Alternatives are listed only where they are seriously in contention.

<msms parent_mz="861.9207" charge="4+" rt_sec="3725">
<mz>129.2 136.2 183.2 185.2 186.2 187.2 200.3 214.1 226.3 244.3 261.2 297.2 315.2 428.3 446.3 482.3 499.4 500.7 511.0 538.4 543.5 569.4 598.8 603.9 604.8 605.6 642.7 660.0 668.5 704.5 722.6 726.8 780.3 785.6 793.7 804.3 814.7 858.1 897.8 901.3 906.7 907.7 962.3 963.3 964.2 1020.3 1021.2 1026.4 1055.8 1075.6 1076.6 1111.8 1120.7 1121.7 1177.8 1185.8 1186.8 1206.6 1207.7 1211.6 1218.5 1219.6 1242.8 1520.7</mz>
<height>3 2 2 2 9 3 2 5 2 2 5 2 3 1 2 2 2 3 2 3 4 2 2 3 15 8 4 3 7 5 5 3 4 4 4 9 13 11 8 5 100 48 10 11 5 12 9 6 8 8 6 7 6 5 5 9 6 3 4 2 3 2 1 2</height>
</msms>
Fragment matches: 186.2: a(2), 214.1: b(2), 604.8: y(17) 3+, 722.6: y(13) 2+, 814.7: y(15) 2+, 858.1: y(16) 2+, 906.7: y(17) 2+, 962.3: b(9), 963.3: y(18) 2+, 1020.3: y(19) 2+ or y(9), 1055.8: y(20) 2+, 1075.6: b(10), 1076.6: b(10) isotope, 1185.8: y(22) 2+, 1206.6: b(11), 1218.5: y(11), 1219.6: y(11) isotope, 1520.7: b(14)
First choice: NVGNNSFNDIMEANLPSPSPKPTPSSDMTVRK [strong, 90%]
Modifications: none
Chemical formula: C145H234N42O51S2
Monoisotopic mass: 3443.6450 Da
Precursor error: +2.5 ppm
Share of listed intensity explained: 51%
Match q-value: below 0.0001
Organism: Mus musculus
Measured neutral mass: 3443.654 Da
Order not shown by the fragments: N1-V2, G3-D9, A13-N14, P18-S19, P20-K21, P22-K32

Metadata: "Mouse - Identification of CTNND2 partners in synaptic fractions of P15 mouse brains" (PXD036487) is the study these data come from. organism=Mus musculus. The digestion used trypsin. Mass spectrometer: Orbitrap Fusion. Fragmentation method: HCD. Expect fragment mass errors of up to 0.5 m/z.